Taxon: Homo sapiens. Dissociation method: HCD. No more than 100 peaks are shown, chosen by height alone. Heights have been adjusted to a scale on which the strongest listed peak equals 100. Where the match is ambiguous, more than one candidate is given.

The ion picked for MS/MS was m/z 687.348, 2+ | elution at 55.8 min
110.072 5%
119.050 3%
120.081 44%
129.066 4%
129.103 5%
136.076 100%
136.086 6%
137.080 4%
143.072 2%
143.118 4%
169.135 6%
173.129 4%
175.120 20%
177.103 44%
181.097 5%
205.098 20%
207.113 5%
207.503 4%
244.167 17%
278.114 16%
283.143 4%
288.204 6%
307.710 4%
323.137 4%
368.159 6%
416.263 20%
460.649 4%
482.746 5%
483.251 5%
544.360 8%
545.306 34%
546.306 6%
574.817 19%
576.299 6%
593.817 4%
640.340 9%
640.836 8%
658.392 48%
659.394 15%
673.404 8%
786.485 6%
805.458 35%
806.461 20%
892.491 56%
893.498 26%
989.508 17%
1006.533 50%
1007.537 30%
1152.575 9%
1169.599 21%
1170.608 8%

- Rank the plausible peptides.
  - GFYNSFLEQLR (99%)

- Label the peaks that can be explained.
  imm(Y) (136.08); y7 (892.49); y8 (1006.53); y5 (658.39); imm(F) (120.08); a2 (177.10); y6 (805.46); y4 (545.31); y8 iso1 (1007.54); y7 iso1 (893.50); y9 (1169.60); y1 (175.12); y6 iso1 (806.46); y3 (416.26); b2 (205.10); y8-NH3 (989.51); YN internal (278.11); y5 iso1 (659.39); y9-NH3 (1152.58); y9 iso1 (1170.61); y4 iso1 (546.31); y9-H2O++ (576.30); y2 (288.20); b3 (368.16); imm(Y) iso1 (137.08)

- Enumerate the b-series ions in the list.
  b2 and b3.

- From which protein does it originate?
  D-aminoacyl-tRNA deacylase 1 (DTD1, Q8TEA8), residues 104 to 114.